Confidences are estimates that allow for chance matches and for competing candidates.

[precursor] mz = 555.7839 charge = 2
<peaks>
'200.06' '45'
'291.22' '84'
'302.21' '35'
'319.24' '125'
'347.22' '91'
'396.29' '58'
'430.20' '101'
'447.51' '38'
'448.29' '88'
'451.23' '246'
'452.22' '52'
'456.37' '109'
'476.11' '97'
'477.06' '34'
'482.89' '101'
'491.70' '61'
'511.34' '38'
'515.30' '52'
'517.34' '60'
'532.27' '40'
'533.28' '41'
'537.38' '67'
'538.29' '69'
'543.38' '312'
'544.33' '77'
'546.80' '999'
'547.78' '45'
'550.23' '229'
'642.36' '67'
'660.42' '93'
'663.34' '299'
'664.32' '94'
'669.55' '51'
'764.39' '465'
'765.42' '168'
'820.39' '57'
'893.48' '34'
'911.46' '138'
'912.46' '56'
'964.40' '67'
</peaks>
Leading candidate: AGAFTIVC(cam)GSK
Probability correct: 0.99
Modified residues: carbamidomethylation on C8
Chemical formula: C48H79N13O15S
Calculated monoisotopic mass: 1109.5539 Da
Error: -0.6 ppm
Bond coverage: 8 of 10
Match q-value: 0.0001
Order not shown by the fragments: A1-G2, G9-S10
Peak assignments: 200.06: b3 | 291.22: y3 | 319.24: a4 | 347.22: b4 | 430.20: b5-18 | 448.29: b5 | 451.23: y4 | 452.22: y4 isotope | 456.37: y8^2+ | 482.89: y9-18^2+ | 491.70: y9^2+ | 532.27: y5-18 | 543.38: b6-18 | 546.80: prec-18^2+ | 550.23: y5 | 642.36: b7-18 | 660.42: b7 | 663.34: y6 | 664.32: y6 isotope | 764.39: y7 | 765.42: y7 isotope | 820.39: b8 | 893.48: y8-18 | 911.46: y8 | 912.46: y8 isotope | 964.40: b10

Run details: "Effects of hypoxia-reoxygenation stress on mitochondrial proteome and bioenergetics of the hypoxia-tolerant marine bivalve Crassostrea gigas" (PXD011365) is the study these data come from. Sample origin: Magallana gigas. Enzyme used for proteolysis: trypsin. Fragments were measured at unit resolution, so match them within 0.5 m/z.